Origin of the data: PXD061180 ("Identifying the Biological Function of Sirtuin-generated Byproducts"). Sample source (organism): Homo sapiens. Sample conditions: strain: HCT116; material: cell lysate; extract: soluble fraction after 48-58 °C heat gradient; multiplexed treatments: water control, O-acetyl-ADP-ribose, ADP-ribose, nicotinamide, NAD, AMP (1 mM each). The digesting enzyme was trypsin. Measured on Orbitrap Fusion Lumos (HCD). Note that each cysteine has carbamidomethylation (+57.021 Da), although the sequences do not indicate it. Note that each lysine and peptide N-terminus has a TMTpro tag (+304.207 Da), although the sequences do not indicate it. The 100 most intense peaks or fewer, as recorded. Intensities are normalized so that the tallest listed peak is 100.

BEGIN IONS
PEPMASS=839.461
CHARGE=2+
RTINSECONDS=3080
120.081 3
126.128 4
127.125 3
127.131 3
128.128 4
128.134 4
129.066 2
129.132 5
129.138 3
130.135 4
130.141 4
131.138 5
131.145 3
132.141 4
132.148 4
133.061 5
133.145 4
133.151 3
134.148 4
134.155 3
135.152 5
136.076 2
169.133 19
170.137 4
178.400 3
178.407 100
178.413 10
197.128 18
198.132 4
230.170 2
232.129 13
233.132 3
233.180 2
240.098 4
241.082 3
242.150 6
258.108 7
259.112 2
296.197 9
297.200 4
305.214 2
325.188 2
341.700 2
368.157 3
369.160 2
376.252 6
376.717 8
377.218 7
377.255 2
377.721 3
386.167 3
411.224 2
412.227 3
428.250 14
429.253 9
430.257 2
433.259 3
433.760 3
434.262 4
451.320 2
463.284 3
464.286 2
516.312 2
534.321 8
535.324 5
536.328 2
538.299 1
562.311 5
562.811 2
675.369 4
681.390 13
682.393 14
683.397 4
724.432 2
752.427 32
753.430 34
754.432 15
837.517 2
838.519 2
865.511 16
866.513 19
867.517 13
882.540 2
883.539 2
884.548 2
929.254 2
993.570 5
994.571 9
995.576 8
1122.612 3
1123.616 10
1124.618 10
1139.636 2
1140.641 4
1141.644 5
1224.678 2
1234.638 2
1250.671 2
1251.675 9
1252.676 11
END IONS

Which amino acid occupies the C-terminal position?
Asparagine [N].

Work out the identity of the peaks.
ion	m/z
y2 +VN	232.13
y4 +PV	428.25
b1 +A	376.25
b2 +S	463.28
b3 +A	534.32
b4 +F	681.39
b5 +A	752.43
b6 +L	865.51
b7 +Q	993.57
b8 +E	1122.61
b9 +Q	1250.67
y4-NH3	411.22
b3-H2O	516.31
a5	724.43
a6	837.52
int PVV	296.20
int QPV	325.19
int QEQ-H2O	368.16
int QEQ	386.17
Imm-F	120.08
whole tag	305.21
reporter ion	126.13
reporter ion	127.13
reporter ion	127.13
reporter ion	128.13
reporter ion	128.13
reporter ion	129.13
reporter ion	129.14
reporter ion	130.14
reporter ion	130.14
reporter ion	131.14
reporter ion	131.15
reporter ion	132.14
reporter ion	132.15
reporter ion	133.15
reporter ion	133.15
reporter ion	134.15
reporter ion	134.16
reporter ion	135.15
y2 13C	233.13
int PVV 13C	297.20
b1 13C	377.26
b2 13C	464.29
b3 13C	535.32
b3 13C2	536.33
a6 13C	838.52

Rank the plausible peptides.
#1 ASAFALQEQPVVN | 0.99